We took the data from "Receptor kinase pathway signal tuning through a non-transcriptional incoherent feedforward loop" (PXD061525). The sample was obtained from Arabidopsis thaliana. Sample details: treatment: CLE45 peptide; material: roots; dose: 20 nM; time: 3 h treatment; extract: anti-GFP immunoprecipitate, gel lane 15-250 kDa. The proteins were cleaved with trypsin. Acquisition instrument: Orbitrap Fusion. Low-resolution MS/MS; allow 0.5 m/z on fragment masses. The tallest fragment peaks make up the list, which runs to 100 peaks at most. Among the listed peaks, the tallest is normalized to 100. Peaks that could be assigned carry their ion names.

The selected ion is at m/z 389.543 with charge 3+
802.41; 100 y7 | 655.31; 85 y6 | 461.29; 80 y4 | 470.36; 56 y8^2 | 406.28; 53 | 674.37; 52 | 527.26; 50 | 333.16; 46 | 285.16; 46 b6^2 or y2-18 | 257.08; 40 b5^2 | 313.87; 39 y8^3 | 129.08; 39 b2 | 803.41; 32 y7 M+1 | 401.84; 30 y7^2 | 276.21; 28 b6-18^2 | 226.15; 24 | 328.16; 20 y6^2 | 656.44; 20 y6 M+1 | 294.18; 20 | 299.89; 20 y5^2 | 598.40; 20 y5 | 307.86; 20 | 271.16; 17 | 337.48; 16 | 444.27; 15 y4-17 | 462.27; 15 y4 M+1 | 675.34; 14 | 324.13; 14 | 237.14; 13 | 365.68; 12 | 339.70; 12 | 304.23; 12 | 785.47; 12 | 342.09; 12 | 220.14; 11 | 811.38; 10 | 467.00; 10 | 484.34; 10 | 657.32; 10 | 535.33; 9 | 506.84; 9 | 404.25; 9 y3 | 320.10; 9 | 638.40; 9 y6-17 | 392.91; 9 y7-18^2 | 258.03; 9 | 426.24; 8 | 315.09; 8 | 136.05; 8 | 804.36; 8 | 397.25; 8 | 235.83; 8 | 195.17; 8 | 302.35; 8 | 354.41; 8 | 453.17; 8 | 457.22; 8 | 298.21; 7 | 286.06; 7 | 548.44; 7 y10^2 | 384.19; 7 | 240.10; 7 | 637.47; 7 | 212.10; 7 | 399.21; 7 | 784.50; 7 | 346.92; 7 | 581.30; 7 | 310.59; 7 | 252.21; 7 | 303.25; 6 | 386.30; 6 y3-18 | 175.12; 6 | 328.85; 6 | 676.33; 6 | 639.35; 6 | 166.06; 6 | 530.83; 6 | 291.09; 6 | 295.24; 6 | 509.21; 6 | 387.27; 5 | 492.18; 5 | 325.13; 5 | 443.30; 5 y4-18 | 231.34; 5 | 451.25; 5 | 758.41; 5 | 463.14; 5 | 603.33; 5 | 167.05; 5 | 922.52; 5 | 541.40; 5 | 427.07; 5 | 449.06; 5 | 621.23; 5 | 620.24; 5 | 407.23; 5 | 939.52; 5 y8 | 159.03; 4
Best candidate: AGVHFGHGTRK
Confidence: 99%
Formula: C51H79N19O13
Share of listed intensity explained: 48%
Bond coverage: 8 of 10
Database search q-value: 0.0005
Residues whose order the peaks leave open: T9-K11